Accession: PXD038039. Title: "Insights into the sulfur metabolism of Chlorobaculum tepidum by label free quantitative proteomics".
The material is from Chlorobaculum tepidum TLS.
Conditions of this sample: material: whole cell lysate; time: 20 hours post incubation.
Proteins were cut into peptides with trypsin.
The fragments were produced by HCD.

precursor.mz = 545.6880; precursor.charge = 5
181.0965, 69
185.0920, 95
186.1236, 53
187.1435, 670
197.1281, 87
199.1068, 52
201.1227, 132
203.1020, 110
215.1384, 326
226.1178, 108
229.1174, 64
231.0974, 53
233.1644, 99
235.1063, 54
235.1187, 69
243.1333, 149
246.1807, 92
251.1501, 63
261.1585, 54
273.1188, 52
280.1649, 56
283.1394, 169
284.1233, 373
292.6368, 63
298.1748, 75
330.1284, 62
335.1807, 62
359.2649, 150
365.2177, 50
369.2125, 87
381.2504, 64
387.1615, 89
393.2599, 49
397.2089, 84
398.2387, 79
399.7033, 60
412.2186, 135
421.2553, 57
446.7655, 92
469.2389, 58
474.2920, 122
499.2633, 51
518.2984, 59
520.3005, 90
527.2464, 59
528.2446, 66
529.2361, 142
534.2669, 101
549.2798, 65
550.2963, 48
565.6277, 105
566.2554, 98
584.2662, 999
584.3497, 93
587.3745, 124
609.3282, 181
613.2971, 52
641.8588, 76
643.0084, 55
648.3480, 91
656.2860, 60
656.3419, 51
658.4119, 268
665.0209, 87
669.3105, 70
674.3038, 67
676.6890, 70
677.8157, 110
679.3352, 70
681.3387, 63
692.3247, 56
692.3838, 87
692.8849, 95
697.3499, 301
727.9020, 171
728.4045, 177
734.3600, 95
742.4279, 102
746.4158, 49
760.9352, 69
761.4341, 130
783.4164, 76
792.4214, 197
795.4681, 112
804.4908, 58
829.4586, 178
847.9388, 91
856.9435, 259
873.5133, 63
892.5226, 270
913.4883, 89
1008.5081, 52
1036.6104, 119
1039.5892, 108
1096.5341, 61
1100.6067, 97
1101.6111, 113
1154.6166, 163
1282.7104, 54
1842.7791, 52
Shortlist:
* GDKPADITTLEEATKDFPHAIDLVK, probability 99%
Molecular formula: C121H194N30O41; Calculated monoisotopic mass: 2723.4018 Da; Precursor error: +0.7 ppm; Bonds covered: 19 of 24; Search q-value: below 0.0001; Protein: Methylenetetrahydrofolate reductase (metF, Q8KCP5); Neutral mass: 2723.404 Da; Order taken from the database: G1-A5, V24-K25
Peak labels: 185.0920 internal TT-H2O; 187.1435 internal IT-CO; 197.1281 internal IT-H2O; 201.1227 internal DI-CO; 203.1020 internal TT; 215.1384 internal IT; 226.1178 b5-H2O^2; 229.1174 internal DI; 235.1187 internal PH; 243.1333 internal LE; 246.1807 y2; 283.1394 b3-H2O; 284.1233 b3-NH3; 292.6368 b6^2; 330.1284 internal EEA; 359.2649 y3; 397.2089 internal PADI; 398.2387 y7^2; 399.7033 b8^2; 412.2186 internal DKPA; 446.7655 y8^2; 469.2389 b5; 474.2920 y4; 520.3005 y9^2; 534.2669 internal PHAID; 566.2554 b6-H2O; 584.2662 b6; 587.3745 y5; 609.3282 y16^3; 641.8588 y11^2; 643.0084 y17^3; 658.4119 y6; 676.6890 y18^3; 679.3352 b7-H2O; 692.3838 y12^2; 692.8849 y12^2 M+1; 697.3499 b7; 727.9020 y13^2; 728.4045 y13^2 M+1; 783.4164 y14-H2O^2; 792.4214 y14^2; 795.4681 y7; 847.9388 y15-H2O^2; 856.9435 y15^2; 892.5226 y8; 913.4883 y16^2; 1039.5892 y9; 1154.6166 y10; 1282.7104 y11